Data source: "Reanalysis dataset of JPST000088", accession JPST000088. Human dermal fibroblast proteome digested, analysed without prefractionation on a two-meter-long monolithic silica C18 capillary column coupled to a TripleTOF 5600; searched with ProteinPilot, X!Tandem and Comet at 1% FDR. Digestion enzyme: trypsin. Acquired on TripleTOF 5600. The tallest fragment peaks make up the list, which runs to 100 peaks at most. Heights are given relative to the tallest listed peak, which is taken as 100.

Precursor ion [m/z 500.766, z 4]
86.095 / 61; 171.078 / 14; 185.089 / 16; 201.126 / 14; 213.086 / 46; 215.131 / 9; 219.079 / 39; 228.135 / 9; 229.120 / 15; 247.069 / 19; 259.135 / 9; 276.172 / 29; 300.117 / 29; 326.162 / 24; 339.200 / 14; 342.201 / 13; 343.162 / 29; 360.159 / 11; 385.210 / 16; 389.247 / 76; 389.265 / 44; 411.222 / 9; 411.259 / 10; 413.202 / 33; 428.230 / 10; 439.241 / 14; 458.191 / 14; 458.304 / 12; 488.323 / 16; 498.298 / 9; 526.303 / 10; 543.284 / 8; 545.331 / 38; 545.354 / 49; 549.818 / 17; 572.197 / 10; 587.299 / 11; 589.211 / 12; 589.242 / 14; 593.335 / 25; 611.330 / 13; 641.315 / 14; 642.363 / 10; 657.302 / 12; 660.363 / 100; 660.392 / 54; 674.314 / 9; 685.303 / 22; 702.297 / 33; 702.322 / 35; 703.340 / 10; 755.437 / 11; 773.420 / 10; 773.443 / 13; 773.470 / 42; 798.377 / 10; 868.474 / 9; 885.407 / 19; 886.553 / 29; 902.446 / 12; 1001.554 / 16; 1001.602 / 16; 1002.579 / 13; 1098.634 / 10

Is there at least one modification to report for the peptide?
Nope.

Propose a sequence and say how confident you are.
DMIDNLLSPDLIDGVLTR, probability 99%

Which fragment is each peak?
86.095 immonium L/I; 201.126 int LS; 219.079 a2; 228.135 int NL; 229.120 int ID; 259.135 y2-NH3; 276.172 y2; 343.162 int IDN; 360.159 b3; 385.210 int IDGV; 389.247 y3; 488.323 y4; 545.331 y5; 549.818 y10^2+; 572.197 b5-NH3; 589.242 b5; 593.335 y11^2+; 642.363 y6-H2O; 660.363 y6; 685.303 b6-NH3; 702.322 b6; 755.437 y7-H2O; 773.443 y7; 798.377 b7-NH3; 868.474 y16-H2O^2+; 885.407 b8-NH3; 886.553 y8; 902.446 b8; 1001.554 y9; 1098.634 y10

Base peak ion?
You are looking at y6 at m/z 660.363, which corresponds to the last 6 residues (DGVLTR), charge 1+.